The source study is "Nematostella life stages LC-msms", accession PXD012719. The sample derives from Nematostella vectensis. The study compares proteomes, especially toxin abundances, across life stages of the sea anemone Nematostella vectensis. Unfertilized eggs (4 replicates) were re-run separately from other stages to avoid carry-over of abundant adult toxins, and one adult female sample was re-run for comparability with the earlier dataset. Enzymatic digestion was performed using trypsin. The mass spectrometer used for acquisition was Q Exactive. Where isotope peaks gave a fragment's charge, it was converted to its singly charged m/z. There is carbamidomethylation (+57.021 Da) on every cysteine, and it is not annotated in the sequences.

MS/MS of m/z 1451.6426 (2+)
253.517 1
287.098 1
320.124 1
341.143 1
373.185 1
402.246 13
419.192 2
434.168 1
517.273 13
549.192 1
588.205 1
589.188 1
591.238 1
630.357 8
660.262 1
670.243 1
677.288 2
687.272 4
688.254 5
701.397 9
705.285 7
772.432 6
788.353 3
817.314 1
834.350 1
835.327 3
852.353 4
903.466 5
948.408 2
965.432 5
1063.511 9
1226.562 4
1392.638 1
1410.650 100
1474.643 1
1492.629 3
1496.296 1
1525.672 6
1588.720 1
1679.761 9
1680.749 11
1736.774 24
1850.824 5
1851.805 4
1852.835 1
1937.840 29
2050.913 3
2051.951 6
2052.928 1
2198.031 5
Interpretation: NGDFDGVFLSNGPGDPSYCMAAIDNIR
How sure: near certain
Modifications: only the fixed ones
Calculated mass: 2901.2698 Da
Mass error: +0.3 ppm
Cleavages seen: 19 of 26
Protein: Multifunctional protein CAD (NEMVEDRAFT_v1g189113, A7SF31)
Neutral mass: 2901.271 Da
Peak labels: 402.246 y(3)+, 517.273 y(4)+, 630.357 y(5)+, 701.397 y(6)+, 772.432 y(7)+, 903.466 y(8)+, 1063.511 y(9)+, 1226.562 y(10)+, 1410.650 y(12)+, 1525.672 y(13)+, 1679.761 y(15)+, 1736.774 y(16)+, 1850.824 y(17)+, 1937.840 y(18)+, 2050.913 y(19)+, 2198.031 y(20)+, 287.098 b(3)+, 434.168 b(4)+, 549.192 b(5)+, 705.285 b(7)+, 852.353 b(8)+, 965.432 b(9)+, 1492.629 b(15)+, 1392.638 y(12)-H2O+, 588.205 b(6)-H2O+, 589.188 b(6)-NH3+, 687.272 b(7)-H2O+, 688.254 b(7)-NH3+, 834.350 b(8)-H2O+, 835.327 b(8)-NH3+, 948.408 b(9)-NH3+, 1474.643 b(15)-H2O+, 677.288 a(7)+, 320.124 internal GDF, 419.192 internal FDGV